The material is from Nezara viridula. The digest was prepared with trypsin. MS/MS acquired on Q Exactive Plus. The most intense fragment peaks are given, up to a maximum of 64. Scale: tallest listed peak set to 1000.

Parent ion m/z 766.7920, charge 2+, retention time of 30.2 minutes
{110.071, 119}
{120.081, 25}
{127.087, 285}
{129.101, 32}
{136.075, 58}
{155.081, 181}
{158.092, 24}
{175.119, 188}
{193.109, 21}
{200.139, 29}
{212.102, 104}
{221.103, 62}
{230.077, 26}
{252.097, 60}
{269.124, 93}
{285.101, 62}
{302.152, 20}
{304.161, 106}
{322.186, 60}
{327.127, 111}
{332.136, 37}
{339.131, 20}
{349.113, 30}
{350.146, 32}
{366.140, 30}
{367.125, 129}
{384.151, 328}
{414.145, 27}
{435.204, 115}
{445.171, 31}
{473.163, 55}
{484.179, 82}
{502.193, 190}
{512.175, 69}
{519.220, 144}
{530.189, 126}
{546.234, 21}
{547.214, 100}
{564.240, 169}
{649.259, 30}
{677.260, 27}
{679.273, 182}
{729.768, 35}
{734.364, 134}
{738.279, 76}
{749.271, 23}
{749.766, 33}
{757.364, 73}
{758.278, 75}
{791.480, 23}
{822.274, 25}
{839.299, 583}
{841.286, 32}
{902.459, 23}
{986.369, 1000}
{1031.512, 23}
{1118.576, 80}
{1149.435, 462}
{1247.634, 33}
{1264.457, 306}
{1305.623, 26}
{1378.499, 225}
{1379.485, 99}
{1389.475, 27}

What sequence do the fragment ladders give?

Neutral precursor mass: 1531.569 Da, from m/z 766.7920 at charge 2+.

The y ladder begins at 19.018 (water plus a proton) and is read from the C-terminus:
y1 175.119: +156.101 = R
y2 304.161: +129.042 = E
y3 435.204: +131.043 = M
y4 564.240: +129.036 = E
y5 679.273: +115.033 = D
y6 839.299: +160.026 = C(+57.02)
y7 986.369: +147.070 = F
y8 1149.435: +163.066 = Y
y9 1264.457: +115.022 = D
y10 1378.499: +114.042 = N
MH+ exceeds the last y ion by 154.08, corresponding to a gap that fits G + P (order open)

The b ladder begins at 1.007 (a proton) and is read from the N-terminus:
b2 155.081: +154.074 = a gap that fits G + P (order open)
b3 269.124: +114.043 = N
b4 384.151: +115.027 = D
b5 547.214: +163.063 = Y

Combined: {154.074}NDYFC[Carbamidomethyl]DEMER. These steps give only the mass of each gap.

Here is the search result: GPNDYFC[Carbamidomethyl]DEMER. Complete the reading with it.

154.074 Da is GP, whose residues add up to 154.074.
Its calculated mass is 1531.571 Da, and the precursor gives 1531.569.

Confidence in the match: 0.99
Ions assigned:
- immonium F, 120.081
- a2, 127.087
- immonium Y, 136.075
- b2, 155.081
- y1-NH3, 158.092
- y1, 175.119
- internal-PN, 212.102
- internal-ND, 230.077
- b3-NH3, 252.097
- b3, 269.124
- y2, 304.161
- internal-PND, 327.127
- b4-H2O, 366.140
- b4-NH3, 367.125
- b4, 384.151
- y3, 435.204
- a5, 519.220
- b5-NH3, 530.189
- y4-H2O, 546.234
- b5, 547.214
- y4, 564.240
- b6-NH3, 677.260
- y5, 679.273
- y11-NH3++, 729.768
- y11++, 738.279
- prec-NH3++, 758.278
- y6-NH3, 822.274
- y6, 839.299
- y7, 986.369
- y8, 1149.435
- y9, 1264.457
- y10, 1378.499